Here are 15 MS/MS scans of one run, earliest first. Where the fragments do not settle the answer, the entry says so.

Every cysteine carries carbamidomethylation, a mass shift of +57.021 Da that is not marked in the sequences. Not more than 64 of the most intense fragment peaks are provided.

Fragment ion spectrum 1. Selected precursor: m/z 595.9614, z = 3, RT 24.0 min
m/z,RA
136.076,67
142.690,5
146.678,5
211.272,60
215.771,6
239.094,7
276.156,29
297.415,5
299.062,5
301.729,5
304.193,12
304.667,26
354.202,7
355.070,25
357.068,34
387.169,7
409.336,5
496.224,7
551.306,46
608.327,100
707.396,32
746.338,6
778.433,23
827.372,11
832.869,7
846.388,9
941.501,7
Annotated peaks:
551.306: y5
276.156: y5++
608.327: y6
304.667: y6++
707.396: y7
354.202: y7++
778.433: y8
941.501: y9
827.372: b9-H2O
387.169: internal PM(ox)AA
136.076: Imm-Y
Interpretation: VPM(ox)AASQGSYAVGPAHAR, fairly confident, 90%
Molecular formula: C76H120N24O24S
From protein: Slr0708 protein (slr0708, Q55972)
Residues: 338-355
Protein's organism: Synechocystis sp.
Observed mass: 1784.862 Da
Residues the ladder does not order: V1-S9, P14-R18

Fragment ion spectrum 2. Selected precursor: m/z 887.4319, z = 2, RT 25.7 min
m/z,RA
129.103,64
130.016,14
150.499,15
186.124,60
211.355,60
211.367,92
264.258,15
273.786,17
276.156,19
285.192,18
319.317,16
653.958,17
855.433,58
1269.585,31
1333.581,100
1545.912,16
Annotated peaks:
276.156: y2
1333.581: y11
1269.585: y11-CH4SO
129.103: a2
855.433: p-CH4SO++
285.192: internal VGK
Interpretation: GVVGKPEELSPM(ox)EEEK, tentative, 60%
Observed mass: 1772.849 Da

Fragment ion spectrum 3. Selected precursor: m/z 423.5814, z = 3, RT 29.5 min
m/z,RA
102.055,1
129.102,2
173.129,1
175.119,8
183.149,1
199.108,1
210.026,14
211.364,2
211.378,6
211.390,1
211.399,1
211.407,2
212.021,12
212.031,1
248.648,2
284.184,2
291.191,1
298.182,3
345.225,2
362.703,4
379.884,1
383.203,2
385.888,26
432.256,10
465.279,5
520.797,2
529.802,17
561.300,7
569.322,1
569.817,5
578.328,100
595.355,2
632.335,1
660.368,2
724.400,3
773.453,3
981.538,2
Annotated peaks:
175.119: y1
345.225: y3
432.256: y4
561.300: y5
660.368: y6
773.453: y7
465.279: y8++
529.802: y9++
578.328: y10++
385.888: y10+++
248.648: b4++
520.797: y9-H2O++
569.322: y10-H2O++
569.817: y10-NH3++
183.149: a2
383.203: internal PER
595.355: internal PERIV
724.400: internal PERIVE
102.055: Imm-E
Interpretation: LPERIVESAVR, confident, 99%
Molecular formula: C55H97N17O17
From protein: Large ribosomal subunit protein uL13 (rplM, P73294)
Residues: 97-107
Protein's organism: Synechocystis sp.
Observed mass: 1267.722 Da
Residues the ladder does not order: A9-V10

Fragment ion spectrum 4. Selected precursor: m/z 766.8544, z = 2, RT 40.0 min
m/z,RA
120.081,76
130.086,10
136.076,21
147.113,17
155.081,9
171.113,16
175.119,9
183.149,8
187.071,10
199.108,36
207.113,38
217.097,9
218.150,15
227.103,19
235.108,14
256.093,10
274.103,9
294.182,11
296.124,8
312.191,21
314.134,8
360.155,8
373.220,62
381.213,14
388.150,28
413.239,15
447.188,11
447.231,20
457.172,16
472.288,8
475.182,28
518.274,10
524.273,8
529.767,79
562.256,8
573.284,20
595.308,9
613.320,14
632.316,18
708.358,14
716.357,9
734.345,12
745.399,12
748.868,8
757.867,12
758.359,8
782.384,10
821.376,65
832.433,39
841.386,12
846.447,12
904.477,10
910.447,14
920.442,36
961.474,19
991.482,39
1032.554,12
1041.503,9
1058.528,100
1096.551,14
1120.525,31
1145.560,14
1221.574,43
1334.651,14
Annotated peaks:
175.119: y1
373.220: y3
472.288: y4
782.384: y6
910.447: y7
1096.551: y9
187.071: b2
274.103: b3
846.447: y7-CH4SO
1032.554: y9-CH4SO
256.093: b3-H2O
136.076: Imm-Y
Interpretation: DASYSVQM(ox)YVPTR, fairly confident, 90%
Molecular formula: C66H101N17O23S
From protein: DNA-directed RNA polymerase subunit beta (rpoB, P77965)
Residues: 70-82
Protein's organism: Synechocystis sp.
Observed mass: 1531.694 Da
Residues the ladder does not order: D1-A2, S5-V6, M8-Y9, P11-T12

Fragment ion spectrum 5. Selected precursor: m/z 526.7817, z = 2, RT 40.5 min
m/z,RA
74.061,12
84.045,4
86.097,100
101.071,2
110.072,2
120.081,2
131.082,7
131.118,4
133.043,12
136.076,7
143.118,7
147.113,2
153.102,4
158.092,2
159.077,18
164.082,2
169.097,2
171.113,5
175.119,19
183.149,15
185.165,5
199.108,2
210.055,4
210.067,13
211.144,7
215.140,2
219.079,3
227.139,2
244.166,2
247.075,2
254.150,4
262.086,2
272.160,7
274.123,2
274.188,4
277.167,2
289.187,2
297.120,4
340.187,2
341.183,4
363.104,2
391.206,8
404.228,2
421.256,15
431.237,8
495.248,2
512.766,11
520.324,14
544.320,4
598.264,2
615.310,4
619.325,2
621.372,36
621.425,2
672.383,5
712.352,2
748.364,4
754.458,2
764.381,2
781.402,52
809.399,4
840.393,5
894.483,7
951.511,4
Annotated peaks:
175.119: y1
274.188: y2
421.256: y3
520.324: y4
621.372: y5
781.402: y6
391.206: y6++
894.483: y7
951.511: y8
159.077: b2
272.160: b3
158.092: y1-NH3
404.228: y3-NH3
764.381: y6-NH3
254.150: b3-H2O
74.061: a1
131.082: a2
244.166: a3
143.118: internal GL-CO
171.113: internal GL
262.086: internal CT
274.123: internal LC
86.097: Imm-L/I
120.081: Imm-F
133.043: Imm-C(cam)
Interpretation: TGLCTVFVR, confident, 99%
Molecular formula: C46H77N13O13S
From protein: UPF0047 protein sll1880 (sll1880, P74125)
Residues: 42-50
Protein's organism: Synechocystis sp.
Observed mass: 1051.549 Da
Residues the ladder does not order: none

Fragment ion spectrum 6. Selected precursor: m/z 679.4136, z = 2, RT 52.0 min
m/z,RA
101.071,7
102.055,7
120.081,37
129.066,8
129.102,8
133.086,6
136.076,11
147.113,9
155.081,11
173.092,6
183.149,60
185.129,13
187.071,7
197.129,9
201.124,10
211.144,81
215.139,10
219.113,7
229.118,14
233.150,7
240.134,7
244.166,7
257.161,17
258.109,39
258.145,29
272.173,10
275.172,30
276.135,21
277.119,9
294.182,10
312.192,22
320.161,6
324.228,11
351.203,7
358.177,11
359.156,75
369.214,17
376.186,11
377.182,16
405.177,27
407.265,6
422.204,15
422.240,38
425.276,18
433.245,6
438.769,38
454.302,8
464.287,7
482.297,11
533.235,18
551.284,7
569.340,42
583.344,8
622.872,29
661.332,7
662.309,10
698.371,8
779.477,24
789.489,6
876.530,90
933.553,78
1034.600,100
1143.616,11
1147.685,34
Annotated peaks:
272.173: y2
569.340: y5
779.477: y7
876.530: y8
438.769: y8++
933.553: y9
1034.600: y10
1147.685: y11
622.872: y12++
211.144: b2
324.228: b3
425.276: b4
482.297: b5
789.489: b8
407.265: b4-H2O
464.287: b5-H2O
183.149: a2
454.302: a5
155.081: internal GP
197.129: internal IT-H2O
201.124: internal SL
215.139: internal IT
294.182: internal PIT-H2O
312.192: internal PIT
369.214: internal PITG
Interpretation: LPITGPPIPSLPR, confident, 99%
Molecular formula: C64H108N16O16
From protein: Sll0188 protein (sll0188, Q55762)
Residues: 164-176
Protein's organism: Synechocystis sp.
Observed mass: 1356.813 Da
Residues the ladder does not order: P7-I8, P9-L11, P12-R13

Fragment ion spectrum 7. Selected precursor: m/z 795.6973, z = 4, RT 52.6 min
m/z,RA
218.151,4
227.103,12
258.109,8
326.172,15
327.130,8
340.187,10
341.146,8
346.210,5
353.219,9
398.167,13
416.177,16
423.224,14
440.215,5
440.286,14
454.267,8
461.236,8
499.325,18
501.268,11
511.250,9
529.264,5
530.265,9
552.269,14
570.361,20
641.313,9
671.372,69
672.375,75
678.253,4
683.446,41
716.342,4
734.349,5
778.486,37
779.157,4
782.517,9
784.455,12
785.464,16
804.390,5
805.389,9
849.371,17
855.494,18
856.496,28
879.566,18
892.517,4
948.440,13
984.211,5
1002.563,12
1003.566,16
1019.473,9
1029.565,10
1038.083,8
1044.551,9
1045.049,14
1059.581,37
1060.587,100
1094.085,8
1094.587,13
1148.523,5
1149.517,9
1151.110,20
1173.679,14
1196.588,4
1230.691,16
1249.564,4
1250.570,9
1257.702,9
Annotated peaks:
218.151: y2
499.325: y5
570.361: y6
683.446: y7
782.517: y8
879.566: y9
440.286: y9++
1038.083: y19++
1029.565: b18++
1094.085: b19++
1151.110: b20++
1094.587: b19++ M+1
Interpretation: VNPDLKPDLLPLSRQEIEENPVLAPAIAK, fairly confident, 90%
Molecular formula: C143H239N37O44
From protein: Slr0244 protein (slr0244, P72700)
Residues: 177-205
Protein's organism: Synechocystis sp.
Observed mass: 3178.760 Da
Residues the ladder does not order: V1-L10, P11-E18, P25-I27, A28-K29
Further peaks fit a co-eluting peptide: ADATGIGFAIPIDQAK (2+), giving b3 258.109, y3 346.210, b5 416.177, y4 461.236, b6 529.264, y6 671.372, y7 784.455, b9 804.390, y8 855.494, y9 1002.563, y10 1059.581

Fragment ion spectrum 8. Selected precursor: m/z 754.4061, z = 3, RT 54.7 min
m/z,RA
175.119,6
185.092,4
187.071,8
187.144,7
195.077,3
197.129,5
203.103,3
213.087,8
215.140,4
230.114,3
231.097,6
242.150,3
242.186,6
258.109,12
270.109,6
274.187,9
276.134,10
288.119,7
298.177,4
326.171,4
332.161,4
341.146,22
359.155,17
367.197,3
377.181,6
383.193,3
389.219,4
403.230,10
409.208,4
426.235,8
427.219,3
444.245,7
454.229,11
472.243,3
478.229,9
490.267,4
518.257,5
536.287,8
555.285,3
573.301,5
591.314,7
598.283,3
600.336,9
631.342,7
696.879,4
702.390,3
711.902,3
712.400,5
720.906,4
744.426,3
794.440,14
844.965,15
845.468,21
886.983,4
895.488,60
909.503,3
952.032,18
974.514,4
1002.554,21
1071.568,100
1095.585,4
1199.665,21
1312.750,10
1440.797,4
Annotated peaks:
175.119: y1
274.187: y2
403.230: y3
518.257: y4
631.342: y5
744.426: y6
845.468: y7
974.514: y8
1071.568: y9
536.287: y9++
1199.665: y10
600.336: y10++
1312.750: y11
1440.797: y12
720.906: y12++
794.440: y13++
844.965: y14++
895.488: y15++
952.032: y16++
1002.554: y17++
1095.585: y19++
258.109: b3
359.155: b4
472.243: b5
711.902: y12-H2O++
712.400: y12-NH3++
886.983: y15-NH3++
341.146: b4-H2O
454.229: b5-H2O
230.114: a3
444.245: a5
185.092: internal TT-H2O
187.071: internal GE
187.144: internal TI-CO
197.129: internal TI-H2O
203.103: internal TT
213.087: internal ET-H2O
215.140: internal TI
231.097: internal ET
242.150: internal QL
242.186: internal LK
270.109: internal GET-H2O
276.134: internal FQ
288.119: internal GET
377.181: internal TFQ
389.219: internal FQL
478.229: internal TTFQ
490.267: internal TFQL
Interpretation: AGETITTFQLKPETILDEVR, confident, 99%
Molecular formula: C100H165N25O34
From protein: Aconitate hydratase B (acnB, P74582)
Residues: 311-330
Protein's organism: Synechocystis sp.
Observed mass: 2260.196 Da
Residues the ladder does not order: G2-E3

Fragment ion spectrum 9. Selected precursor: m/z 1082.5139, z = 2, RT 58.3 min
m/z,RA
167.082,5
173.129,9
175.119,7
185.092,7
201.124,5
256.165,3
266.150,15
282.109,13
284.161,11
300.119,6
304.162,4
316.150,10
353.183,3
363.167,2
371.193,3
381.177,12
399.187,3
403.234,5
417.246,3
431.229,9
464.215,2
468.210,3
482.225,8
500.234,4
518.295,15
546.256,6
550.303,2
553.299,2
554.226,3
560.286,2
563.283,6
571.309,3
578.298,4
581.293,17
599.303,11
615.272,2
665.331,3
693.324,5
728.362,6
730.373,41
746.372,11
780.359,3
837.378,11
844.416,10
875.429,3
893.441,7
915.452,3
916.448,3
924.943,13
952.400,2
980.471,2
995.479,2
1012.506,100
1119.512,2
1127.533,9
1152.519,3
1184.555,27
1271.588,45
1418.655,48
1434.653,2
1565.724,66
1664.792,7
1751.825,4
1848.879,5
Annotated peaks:
175.119: y1
304.162: y2
417.246: y3
518.295: y4
730.373: y6
844.416: y7
915.452: y8
1012.506: y9
1127.533: y10
1184.555: y11
1271.588: y12
1418.655: y13
1565.724: y14
1664.792: y15
1751.825: y16
1848.879: y17
924.943: y17++
201.124: b2
316.150: b3
500.234: b5
599.303: b6
746.372: b7
893.441: b8
980.471: b9
1152.519: b11
1434.653: b14
995.479: y9-NH3
482.225: b5-H2O
581.293: b6-H2O
728.362: b7-H2O
875.429: b8-H2O
173.129: a2
571.309: a6
167.082: internal PS-H2O
185.092: internal PS
266.150: internal PSV-H2O
282.109: internal DPS-H2O
284.161: internal PSV
300.119: internal DPS
399.187: internal DPSV
431.229: internal PSVF
578.298: internal PSVFF
665.331: internal PSVFFS
916.448: y8 M+1
Interpretation: SIDPSVFFSGDPANPDTLER, confident, 99%
Molecular formula: C95H142N24O34
From protein: Extracellular solute-binding protein (slr1740, P73732)
Residues: 442-461
Protein's organism: Synechocystis sp.
Observed mass: 2163.013 Da
Residues the ladder does not order: S1-I2, P15-D16

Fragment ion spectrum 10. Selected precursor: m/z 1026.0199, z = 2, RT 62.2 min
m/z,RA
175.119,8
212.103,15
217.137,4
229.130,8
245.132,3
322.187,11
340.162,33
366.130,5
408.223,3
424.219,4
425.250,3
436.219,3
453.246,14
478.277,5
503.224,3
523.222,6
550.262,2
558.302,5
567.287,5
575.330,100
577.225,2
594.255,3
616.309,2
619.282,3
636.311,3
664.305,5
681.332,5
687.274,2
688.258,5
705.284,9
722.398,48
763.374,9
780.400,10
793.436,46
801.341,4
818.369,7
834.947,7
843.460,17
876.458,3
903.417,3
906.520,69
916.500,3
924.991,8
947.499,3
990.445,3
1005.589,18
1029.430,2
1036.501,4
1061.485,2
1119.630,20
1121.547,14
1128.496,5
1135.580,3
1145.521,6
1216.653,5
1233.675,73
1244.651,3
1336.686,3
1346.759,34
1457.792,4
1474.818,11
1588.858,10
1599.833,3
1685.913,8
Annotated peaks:
175.119: y1
322.187: y2
478.277: y4
575.330: y5
722.398: y6
793.436: y7
906.520: y8
1005.589: y9
1119.630: y10
1233.675: y11
1346.759: y12
1474.818: y13
1588.858: y14
1685.913: y15
843.460: y15++
924.991: y16++
366.130: b3
577.225: b5
705.284: b6
818.369: b7
1145.521: b10
558.302: y5-NH3
1216.653: y11-NH3
1457.792: y13-NH3
834.947: y15-NH3++
687.274: b6-H2O
688.258: b6-NH3
801.341: b7-NH3
1029.430: b9-NH3
1128.496: b10-NH3
212.103: internal PN
340.162: internal PNQ
453.246: internal PNQI
503.224: internal YPNQ
567.287: internal PNQIN
681.332: internal PNQINN
Interpretation: SDYPNQINNVLAFPGVFR, confident, 99%
Molecular formula: C94H139N25O27
From protein: Malic enzyme (me, P72661)
Residues: 381-398
Protein's organism: Synechocystis sp.
Observed mass: 2050.025 Da
Residues the ladder does not order: S1-D2, G15-V16

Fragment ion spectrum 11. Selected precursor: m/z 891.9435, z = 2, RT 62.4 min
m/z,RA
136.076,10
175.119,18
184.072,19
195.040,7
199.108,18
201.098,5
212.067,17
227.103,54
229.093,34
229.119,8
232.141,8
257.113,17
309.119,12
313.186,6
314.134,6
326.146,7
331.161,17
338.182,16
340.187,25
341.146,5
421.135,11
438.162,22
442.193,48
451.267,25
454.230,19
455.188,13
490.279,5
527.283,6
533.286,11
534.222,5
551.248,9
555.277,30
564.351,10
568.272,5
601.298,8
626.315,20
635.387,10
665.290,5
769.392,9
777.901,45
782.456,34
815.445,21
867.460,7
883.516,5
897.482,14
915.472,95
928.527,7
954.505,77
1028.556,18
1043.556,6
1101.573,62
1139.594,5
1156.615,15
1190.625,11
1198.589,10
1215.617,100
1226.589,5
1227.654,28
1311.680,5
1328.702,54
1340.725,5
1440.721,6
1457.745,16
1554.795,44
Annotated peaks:
175.119: y1
338.182: y2
451.267: y3
564.351: y4
635.387: y5
782.456: y6
897.482: y7
954.505: y8
1101.573: y9
1215.617: y10
1328.702: y11
1457.745: y12
1554.795: y13
777.901: y13++
229.093: b2
326.146: b3
455.188: b4
568.272: b5
1198.589: y10-NH3
1311.680: y11-NH3
1440.721: y12-NH3
769.392: y13-NH3++
212.067: b2-NH3
309.119: b3-NH3
438.162: b4-NH3
551.248: b5-NH3
665.290: b6-NH3
201.098: a2
199.108: internal PE-CO
227.103: internal PE
340.187: internal PEL
341.146: internal NPE
454.230: internal NPEL
601.298: internal PELNF
136.076: Imm-Y
Interpretation: NNPELNFGDFAILYR, confident, 99%
Molecular formula: C82H119N21O24
From protein: ATP-dependent DNA helicase (uvrD, P73465)
Residues: 401-415
Protein's organism: Synechocystis sp.
Observed mass: 1781.872 Da
Residues the ladder does not order: none

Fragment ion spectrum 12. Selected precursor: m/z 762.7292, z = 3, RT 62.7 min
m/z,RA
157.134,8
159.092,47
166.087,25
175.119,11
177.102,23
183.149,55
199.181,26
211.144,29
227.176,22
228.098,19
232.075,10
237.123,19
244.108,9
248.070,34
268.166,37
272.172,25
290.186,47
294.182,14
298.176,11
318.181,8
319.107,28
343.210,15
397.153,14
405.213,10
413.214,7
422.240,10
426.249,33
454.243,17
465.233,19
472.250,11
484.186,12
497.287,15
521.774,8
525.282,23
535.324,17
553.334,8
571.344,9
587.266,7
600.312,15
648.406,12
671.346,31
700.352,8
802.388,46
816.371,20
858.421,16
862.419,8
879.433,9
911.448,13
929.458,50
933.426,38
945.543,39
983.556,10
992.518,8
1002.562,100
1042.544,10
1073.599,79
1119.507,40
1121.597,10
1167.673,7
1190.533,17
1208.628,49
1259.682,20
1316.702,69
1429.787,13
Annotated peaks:
175.119: y1
272.172: y2
343.210: y3
472.250: y4
600.312: y5
671.346: y6
802.388: y7
933.426: y8
1119.507: y9
858.421: y16++
571.344: b6
983.556: b11
1167.673: b13
454.243: y4-H2O
587.266: y10-NH3++
298.176: b3-H2O
553.334: b6-H2O
159.092: Imm-W
Interpretation: LTTVGVIGGGQLAWMMAQEAPR, confident, 99%
Molecular formula: C100H164N28O29S2
From protein: N5-carboxyaminoimidazole ribonucleotide synthase (purK, P74724)
Residues: 5-26
Protein's organism: Synechocystis sp.
Observed mass: 2285.166 Da
Residues the ladder does not order: L1-V6, I7-Q11, L12-A13

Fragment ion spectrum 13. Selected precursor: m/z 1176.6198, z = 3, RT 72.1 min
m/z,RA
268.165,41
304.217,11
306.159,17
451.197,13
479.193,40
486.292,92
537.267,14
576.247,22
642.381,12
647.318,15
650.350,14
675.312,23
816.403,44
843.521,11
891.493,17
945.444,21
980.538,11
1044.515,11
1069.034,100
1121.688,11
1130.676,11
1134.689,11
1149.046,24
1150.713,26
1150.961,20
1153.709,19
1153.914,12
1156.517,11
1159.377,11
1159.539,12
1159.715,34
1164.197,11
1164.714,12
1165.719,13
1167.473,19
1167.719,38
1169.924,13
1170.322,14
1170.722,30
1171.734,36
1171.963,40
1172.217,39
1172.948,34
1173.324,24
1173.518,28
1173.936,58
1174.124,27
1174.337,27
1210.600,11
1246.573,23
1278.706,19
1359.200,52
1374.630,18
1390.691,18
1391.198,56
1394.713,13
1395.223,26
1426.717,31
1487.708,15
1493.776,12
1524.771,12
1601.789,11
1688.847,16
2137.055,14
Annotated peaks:
306.159: y2
816.403: y7
945.444: y8
1044.515: y9
1159.539: y10
1246.573: y11
1374.630: y12
1487.708: y13
2137.055: y20
1069.034: y20++
1278.706: b13
1493.776: y29-NH3++
891.493: b9-H2O
268.165: internal PVA
537.267: internal PPGGEV
Interpretation: VAQPELVTAIANALPPGGEVLLQSDVEPVAQDMR, fairly confident, 90%
Molecular formula: C154H255N41O51S
From protein: tRNA (guanine-N(7)-)-methyltransferase (trmB, P73161)
Residues: 129-162
Protein's organism: Synechocystis sp.
Observed mass: 3526.838 Da
Residues the ladder does not order: V1-A13, P15-L21, P28-D32, M33-R34

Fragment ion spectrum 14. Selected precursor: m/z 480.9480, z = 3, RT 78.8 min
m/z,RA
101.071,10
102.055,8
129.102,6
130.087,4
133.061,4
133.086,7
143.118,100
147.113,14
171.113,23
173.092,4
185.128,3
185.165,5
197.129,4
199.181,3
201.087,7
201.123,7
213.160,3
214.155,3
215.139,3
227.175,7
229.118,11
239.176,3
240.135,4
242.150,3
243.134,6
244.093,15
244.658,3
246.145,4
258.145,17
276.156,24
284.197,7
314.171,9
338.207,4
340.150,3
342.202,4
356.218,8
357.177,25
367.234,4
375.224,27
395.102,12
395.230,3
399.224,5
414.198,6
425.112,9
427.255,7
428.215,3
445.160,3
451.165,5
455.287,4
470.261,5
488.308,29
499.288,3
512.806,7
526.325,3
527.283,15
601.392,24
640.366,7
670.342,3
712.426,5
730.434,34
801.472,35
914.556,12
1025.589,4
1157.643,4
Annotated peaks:
147.113: y1
276.156: y2
375.224: y3
488.308: y4
244.658: y4++
601.392: y5
730.434: y6
801.472: y7
914.556: y8
1157.643: y10
171.113: b2
284.197: b3
399.224: b4
527.283: b5
640.366: b6
129.102: y1-H2O
130.087: y1-NH3
258.145: y2-H2O
712.426: y6-H2O
1025.589: y9-NH3
512.806: y9-H2O++
143.118: a2
499.288: a5
173.092: internal AE-CO
185.128: internal LA
185.165: internal LV-CO
199.181: internal IL-CO
201.087: internal AE
201.123: internal LD-CO
213.160: internal LV
214.155: internal QL-CO
215.139: internal EI-CO
227.175: internal IL
229.118: internal LD
242.150: internal QL
243.134: internal EI
244.093: internal DQ
314.171: internal LAE
338.207: internal EIL-H2O
342.202: internal ILD
356.218: internal EIL
357.177: internal LDQ
427.255: internal LAEI
428.215: internal DQLA
455.287: internal EILV
470.261: internal ILDQ
101.071: Imm-Q
102.055: Imm-E
Interpretation: GILDQLAEILVEK, confident, 99%
Molecular formula: C65H113N15O21
From protein: ATP-dependent zinc metalloprotease FtsH 3 (ftsH3, P72991)
Residues: 581-593
Protein's organism: Synechocystis sp.
Observed mass: 1439.822 Da
Residues the ladder does not order: G1-I2

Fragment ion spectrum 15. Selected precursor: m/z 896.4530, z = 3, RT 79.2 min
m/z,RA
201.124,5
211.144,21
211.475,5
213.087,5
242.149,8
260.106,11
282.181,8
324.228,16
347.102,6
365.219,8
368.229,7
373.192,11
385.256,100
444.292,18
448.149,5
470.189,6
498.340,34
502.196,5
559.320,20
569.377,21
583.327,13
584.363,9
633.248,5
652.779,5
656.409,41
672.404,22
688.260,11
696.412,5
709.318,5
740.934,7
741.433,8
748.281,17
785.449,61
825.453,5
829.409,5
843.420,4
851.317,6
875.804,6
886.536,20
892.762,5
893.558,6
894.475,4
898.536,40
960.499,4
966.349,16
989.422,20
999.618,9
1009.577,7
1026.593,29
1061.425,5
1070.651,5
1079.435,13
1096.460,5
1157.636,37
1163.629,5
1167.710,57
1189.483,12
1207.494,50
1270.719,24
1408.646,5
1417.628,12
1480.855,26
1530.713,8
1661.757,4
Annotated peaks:
385.256: y3
498.340: y4
569.377: y5
656.409: y6
785.449: y7
898.536: y8
1026.593: y9
1157.636: y10
1270.719: y11
1480.855: y13
740.934: y13++
502.196: b5
688.260: b7
851.317: b8
966.349: b9
1079.435: b10
1207.494: b11
1417.628: b13
1530.713: b14
1661.757: b15
368.229: y3-NH3
1061.425: b10-H2O
1189.483: b11-H2O
211.144: internal PI
213.087: internal PD
242.149: internal LQ
260.106: internal MQ
282.181: internal AIP
324.228: internal PIL
373.192: internal LMQ
470.189: internal PDAGE
583.327: internal PILMQ
633.248: internal PDAGEY
696.412: internal PILMQL
741.433: y13++ M+1
Interpretation: MSPDAGEYDLQPILMQLESAIPLR, confident, 99%
Molecular formula: C118H191N29O38S2
From protein: Sll5033 protein (sll5033, Q6ZEU7)
Residues: 126-149
Protein's organism: Synechocystis sp.
Observed mass: 2686.337 Da
Residues the ladder does not order: M1-A5, G6-E7, P12-I13, P22-R24

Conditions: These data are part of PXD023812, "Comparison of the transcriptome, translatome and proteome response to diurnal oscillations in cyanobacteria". The sample originates from Synechocystis sp. PCC 6803 substr. GT-I. Recorded for this sample: strain: PCC 6803 substrain GT-I; material: cells; medium: BG-11; setting: turbidostat photobioreactor, artificial day-night light regime, 7% CO2. Enzymatic digestion was performed using trypsin. The instrument in this experiment was Q Exactive HF; ions were fragmented by HCD.